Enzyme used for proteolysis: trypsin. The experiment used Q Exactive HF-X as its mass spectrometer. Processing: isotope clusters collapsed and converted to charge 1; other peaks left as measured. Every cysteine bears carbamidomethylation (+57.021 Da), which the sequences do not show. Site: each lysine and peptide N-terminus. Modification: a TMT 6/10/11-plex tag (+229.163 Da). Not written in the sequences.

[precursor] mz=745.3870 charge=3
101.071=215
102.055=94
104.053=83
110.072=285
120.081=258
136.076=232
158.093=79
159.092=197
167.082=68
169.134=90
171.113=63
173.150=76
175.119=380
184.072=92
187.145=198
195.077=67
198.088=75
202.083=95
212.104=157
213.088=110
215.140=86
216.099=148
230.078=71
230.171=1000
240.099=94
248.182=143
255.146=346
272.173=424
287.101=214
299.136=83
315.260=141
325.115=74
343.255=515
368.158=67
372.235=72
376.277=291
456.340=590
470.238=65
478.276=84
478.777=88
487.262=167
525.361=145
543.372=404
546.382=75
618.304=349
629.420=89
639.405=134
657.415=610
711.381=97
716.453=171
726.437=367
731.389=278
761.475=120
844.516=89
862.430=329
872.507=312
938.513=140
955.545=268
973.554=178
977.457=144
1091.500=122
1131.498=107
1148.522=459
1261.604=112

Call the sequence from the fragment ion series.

Precursor m/z 745.3870 at 3+ works out to 2233.139 Da neutral mass.

With water plus a proton (19.018) as the starting point, the y ladder from the C-terminus reads:
y1 175.119: +156.101 = R
y2 272.173: +97.054 = P
y4 487.262: +215.089 = a gap (could be N + T, or Q + S, in either order)
y5 618.304: +131.042 = M
y6 731.389: +113.085 = L/I
y7 862.430: +131.041 = M
y8 977.457: +115.027 = D
y9 1091.500: +114.043 = N
y10 1148.522: +57.022 = G
y11 1261.604: +113.082 = L/I
Delta (MH+ - last y): 972.54 = an unassigned stretch

b series read N-terminus first; origin at a proton (1.007):
b1 343.255: +342.248 = L/I with the terminal +229.16
b2 456.340: +113.085 = L/I
b3 543.372: +87.032 = S
b4 657.415: +114.043 = N
b6 872.507: +215.092 = a gap (could be N + T, or Q + S, in either order)
b7 973.554: +101.047 = T

The steps fix LLSN{215.092}TLGNDMLM{215.089}PR, where a mass stands for residues that they leave open. Any L could be I.

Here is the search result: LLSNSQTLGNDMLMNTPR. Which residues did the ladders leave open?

The gap of 215.092 is SQ, calculated 215.091.
The gap of 215.089 is NT, calculated 215.091.
The whole peptide comes to 2233.140 Da, against 2233.139 measured.

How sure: secure
Fragment ions:
101.07,imm(Q)
104.05,imm(M)
158.09,y1-17
171.11,internal LG
175.12,y1
184.07,internal SN-18
187.15,internal TL-28
198.09,internal SQ-18
202.08,internal SN
215.14,internal TL
216.10,internal SQ
230.08,internal ND
230.17,cleaved tag
255.15,y2-17
272.17,y2
287.10,internal GND
315.26,a1
343.26,b1
456.34,b2
470.24,y4-17
487.26,y4
525.36,b3-18
543.37,b3
618.30,y5
629.42,a4
639.41,b4-18
657.42,b4
726.44,b5-18
731.39,y6
844.52,a6
862.43,y7
872.51,b6
955.55,b7-18
973.55,b7
977.46,y8
1091.50,y9
1131.50,y10-17
1148.52,y10
1261.60,y11